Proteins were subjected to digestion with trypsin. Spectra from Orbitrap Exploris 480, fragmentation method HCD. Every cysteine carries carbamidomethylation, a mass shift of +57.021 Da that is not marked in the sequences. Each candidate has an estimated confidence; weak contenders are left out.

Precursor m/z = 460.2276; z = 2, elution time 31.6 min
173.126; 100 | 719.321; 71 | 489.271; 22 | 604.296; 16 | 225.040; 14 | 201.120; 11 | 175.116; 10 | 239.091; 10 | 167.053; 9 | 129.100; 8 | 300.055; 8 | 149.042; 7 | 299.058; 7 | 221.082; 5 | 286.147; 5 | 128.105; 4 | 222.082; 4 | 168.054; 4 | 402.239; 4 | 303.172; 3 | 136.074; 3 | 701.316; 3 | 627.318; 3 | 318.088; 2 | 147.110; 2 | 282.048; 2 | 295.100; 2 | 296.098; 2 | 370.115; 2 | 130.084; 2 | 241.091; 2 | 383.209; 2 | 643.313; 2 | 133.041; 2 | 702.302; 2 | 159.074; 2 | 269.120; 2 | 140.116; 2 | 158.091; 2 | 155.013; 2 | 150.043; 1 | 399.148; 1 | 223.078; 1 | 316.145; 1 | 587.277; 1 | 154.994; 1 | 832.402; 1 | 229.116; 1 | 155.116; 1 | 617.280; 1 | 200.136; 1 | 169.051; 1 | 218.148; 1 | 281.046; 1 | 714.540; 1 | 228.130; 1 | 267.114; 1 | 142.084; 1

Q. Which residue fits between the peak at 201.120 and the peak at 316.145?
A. The gap equals 115.025 and corresponds to aspartate (D), which has a residue mass of 115.027.

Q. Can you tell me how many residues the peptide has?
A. The peptide has 8 residues.

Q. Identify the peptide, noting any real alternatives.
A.
1. SIDDSVQR 99%

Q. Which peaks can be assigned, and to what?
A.
  175.116 y1 +R
  303.172 y2 +Q
  402.239 y3 +V
  489.271 y4 +S
  604.296 y5 +D
  719.321 y6 +D
  832.402 y7 +I
  201.120 b2 +SI
  316.145 b3 +D
  158.091 y1-NH3
  286.147 y2-NH3
  701.316 y6-H2O
  173.126 a2
  200.136 int. VQ-CO
  228.130 int. VQ
  229.116 int. ID
  318.088 int. DDS

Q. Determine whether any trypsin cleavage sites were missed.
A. It has none.